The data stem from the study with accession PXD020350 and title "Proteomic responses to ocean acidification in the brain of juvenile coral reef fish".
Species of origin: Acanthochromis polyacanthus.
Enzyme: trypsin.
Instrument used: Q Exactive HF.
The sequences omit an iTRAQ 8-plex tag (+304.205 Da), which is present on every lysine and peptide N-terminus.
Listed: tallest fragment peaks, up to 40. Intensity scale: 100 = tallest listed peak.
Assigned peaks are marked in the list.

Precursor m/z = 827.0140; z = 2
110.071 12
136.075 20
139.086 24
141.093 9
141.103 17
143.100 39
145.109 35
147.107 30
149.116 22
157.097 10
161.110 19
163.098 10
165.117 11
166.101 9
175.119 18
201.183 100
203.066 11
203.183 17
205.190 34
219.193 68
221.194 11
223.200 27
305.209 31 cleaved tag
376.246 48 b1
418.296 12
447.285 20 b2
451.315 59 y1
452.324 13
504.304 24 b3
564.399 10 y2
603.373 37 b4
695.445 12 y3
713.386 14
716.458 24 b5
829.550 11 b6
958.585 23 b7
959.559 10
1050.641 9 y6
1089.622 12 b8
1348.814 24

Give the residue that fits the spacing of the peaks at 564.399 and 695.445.
Subtraction gives 131.046, which matches the residue mass of methionine (M) (131.040).

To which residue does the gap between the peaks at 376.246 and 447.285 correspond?
Spacing 71.039 -> alanine (A), residue mass 71.037.

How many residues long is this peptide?
Residue count: 10.

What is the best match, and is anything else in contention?
AAGVILEMIK, probability 0.99

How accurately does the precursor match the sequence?
By calculation the m/z is 827.0151, which means an error of -1.3 ppm.